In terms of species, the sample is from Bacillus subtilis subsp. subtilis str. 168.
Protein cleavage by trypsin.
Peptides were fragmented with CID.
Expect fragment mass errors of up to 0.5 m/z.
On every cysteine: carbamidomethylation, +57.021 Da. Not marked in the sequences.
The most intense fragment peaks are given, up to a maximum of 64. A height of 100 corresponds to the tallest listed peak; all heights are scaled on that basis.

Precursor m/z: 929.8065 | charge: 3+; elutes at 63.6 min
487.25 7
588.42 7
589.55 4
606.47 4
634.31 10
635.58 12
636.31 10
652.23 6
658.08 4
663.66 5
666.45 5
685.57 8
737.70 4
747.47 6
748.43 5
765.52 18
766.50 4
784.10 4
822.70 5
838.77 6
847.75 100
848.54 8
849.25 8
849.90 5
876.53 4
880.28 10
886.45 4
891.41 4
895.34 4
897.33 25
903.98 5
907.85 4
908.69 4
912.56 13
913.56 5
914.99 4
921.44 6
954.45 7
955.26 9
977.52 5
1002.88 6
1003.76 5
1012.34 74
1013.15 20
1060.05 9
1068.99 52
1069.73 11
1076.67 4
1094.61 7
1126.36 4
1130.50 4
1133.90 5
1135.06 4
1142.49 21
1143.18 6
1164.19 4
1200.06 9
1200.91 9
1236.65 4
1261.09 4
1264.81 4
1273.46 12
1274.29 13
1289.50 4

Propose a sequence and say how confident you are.
1. EIFDFIDDVPNLVRPANFPEGTPGK (confident)

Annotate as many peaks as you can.
588.42 [y6] | 634.31 [b5-H2O] | 636.31 [y12 2+] | 685.57 [y7 or y13 2+] | 747.47 [b6-H2O] | 765.52 [b6] | 766.50 [b6 iso1] | 847.75 [y16 2+] | 849.25 [y23 3+] | 880.28 [b7] | 897.33 [y17 2+] | 912.56 [b16-H2O 2+] | 977.52 [b8-H2O] | 1012.34 [y19 2+] | 1060.05 [y20-H2O 2+ or y20-NH3 2+] | 1068.99 [y20 2+] | 1076.67 [b9-H2O] | 1094.61 [b9] | 1142.49 [y21 2+] | 1200.06 [y22 2+] | 1273.46 [y23 2+]